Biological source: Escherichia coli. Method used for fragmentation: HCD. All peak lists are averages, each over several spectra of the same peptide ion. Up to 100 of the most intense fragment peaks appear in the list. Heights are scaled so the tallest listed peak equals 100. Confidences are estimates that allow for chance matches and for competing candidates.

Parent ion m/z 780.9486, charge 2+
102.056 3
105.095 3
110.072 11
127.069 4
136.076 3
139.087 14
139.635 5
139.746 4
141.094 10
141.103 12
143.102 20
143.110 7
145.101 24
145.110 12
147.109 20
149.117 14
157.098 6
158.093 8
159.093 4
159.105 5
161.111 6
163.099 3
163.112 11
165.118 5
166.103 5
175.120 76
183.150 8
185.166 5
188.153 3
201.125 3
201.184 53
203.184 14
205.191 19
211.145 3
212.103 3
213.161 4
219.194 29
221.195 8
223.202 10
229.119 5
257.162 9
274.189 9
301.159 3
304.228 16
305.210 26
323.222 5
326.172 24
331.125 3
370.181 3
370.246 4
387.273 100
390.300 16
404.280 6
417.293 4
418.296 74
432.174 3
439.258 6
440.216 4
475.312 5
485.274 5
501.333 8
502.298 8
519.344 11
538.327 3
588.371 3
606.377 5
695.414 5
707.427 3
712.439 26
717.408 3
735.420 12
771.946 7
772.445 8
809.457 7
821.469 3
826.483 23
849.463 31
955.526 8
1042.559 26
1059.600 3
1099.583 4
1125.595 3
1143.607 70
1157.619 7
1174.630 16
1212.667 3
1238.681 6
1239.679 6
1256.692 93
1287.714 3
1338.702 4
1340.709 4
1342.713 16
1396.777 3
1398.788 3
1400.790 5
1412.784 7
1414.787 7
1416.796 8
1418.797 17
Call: (itraq8)-LTSENPIDLVR (prob. 0.99)
Modifications: an iTRAQ 8-plex tag on the N-terminus
Chemical formula: C61[13C]7H117N18[15N]O22
Monoisotopic mass: 1559.8826 Da
Intensity explained: 55%
Bonds covered: 9 of 10
Source protein: Fructose-bisphosphate aldolase class 1 (fbaB, P0A991)
Position in protein: 263-273
Species: Escherichia coli
Fragment matches: y3 387.273, y1 175.120, b1 418.296, y10 1143.607, b5 849.463, y6 712.439, tag ion 305.210, y9 1042.559, internal PID 326.172, y7 826.483, a1 390.300, b8 1174.630, b4 735.420, b2 519.344, y2-NH3 257.162, y2 274.189, y8 955.526, p-NH3(2+) 772.445, y4 502.298, y1-NH3 158.093, internal PI-CO 183.150, b2-H2O 501.333, y7-NH3 809.457, p-H2O(2+) 771.946, b8-NH3 1157.619, internal PIDL 439.258, y6-NH3 695.414, b3 606.377, internal LV-CO 185.166, internal ID 229.119, y4-NH3 485.274, internal LV 213.161, internal NPID 440.216, y3-NH3 370.246, internal PI 211.145, y10-H2O 1125.595, a4 707.427, b9 1287.714, internal TSEN 432.174, internal SEN 331.125, internal NP 212.103, b4-H2O 717.408, a5 821.469, internal ID-CO 201.125, internal PIDLV 538.327, b3-H2O 588.371, b7 1059.600, imm(E) 102.056